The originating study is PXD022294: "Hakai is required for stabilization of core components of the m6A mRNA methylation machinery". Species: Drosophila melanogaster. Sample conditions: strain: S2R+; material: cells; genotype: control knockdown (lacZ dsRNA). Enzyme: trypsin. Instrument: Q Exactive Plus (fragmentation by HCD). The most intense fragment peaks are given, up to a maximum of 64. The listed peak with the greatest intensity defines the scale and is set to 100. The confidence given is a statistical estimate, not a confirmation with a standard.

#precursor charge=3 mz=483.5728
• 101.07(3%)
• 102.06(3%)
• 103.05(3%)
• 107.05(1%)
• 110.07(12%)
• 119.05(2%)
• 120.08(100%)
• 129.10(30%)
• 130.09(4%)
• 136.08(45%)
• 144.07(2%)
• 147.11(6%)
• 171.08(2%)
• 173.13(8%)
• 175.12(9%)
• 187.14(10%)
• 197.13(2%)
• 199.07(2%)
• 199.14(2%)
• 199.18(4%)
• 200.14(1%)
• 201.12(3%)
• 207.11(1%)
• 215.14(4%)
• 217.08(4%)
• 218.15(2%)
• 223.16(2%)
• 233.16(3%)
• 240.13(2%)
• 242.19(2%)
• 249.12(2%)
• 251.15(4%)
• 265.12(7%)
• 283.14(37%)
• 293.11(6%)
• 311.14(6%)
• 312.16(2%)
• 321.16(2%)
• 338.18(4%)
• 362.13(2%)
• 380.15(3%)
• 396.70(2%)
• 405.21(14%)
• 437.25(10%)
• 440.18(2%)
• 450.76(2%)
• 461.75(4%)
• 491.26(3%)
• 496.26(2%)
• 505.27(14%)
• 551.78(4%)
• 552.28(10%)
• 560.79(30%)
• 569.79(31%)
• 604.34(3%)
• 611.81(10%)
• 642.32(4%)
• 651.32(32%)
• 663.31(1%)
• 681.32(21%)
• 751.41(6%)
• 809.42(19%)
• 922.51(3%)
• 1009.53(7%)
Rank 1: FYESIKEDVYR (99%)
Modifications: none
Elemental formula: C67H97N15O21
Calculated mass: 1447.6983 Da
Error: -1.2 ppm
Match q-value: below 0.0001
Protein: Combover, isoform A (cmb, Q9VU76)
Protein positions: 1335-1345
Taxon: Drosophila melanogaster
Neutral mass: 1447.697 Da
Order taken from the database: none
Fragment ions: 175.12 is y1 | 338.18 is y2 | 437.25 is y3 | 552.28 is y4 | 681.32 is y5 | 809.42 is y6 | 405.21 is y6²⁺ | 922.51 is y7 | 461.75 is y7²⁺ | 1009.53 is y8 | 505.27 is y8²⁺ | 569.79 is y9²⁺ | 651.32 is y10²⁺ | 311.14 is b2 | 440.18 is b3 | 321.16 is y2-NH3 | 663.31 is y5-H2O | 396.70 is y6-NH3²⁺ | 496.26 is y8-H2O²⁺ | 560.79 is y9-H2O²⁺ | 642.32 is y10-H2O²⁺ | 283.14 is a2 | 173.13 is int(SI-CO) | 199.07 is int(ES-H2O) | 201.12 is int(SI) | 217.08 is int(ES) | 242.19 is int(IK) | 265.12 is int(YE-CO) | 293.11 is int(YE) | 362.13 is int(YES-H2O) | 380.15 is int(YES) | 102.06 is immonium E | 120.08 is immonium F | 136.08 is immonium Y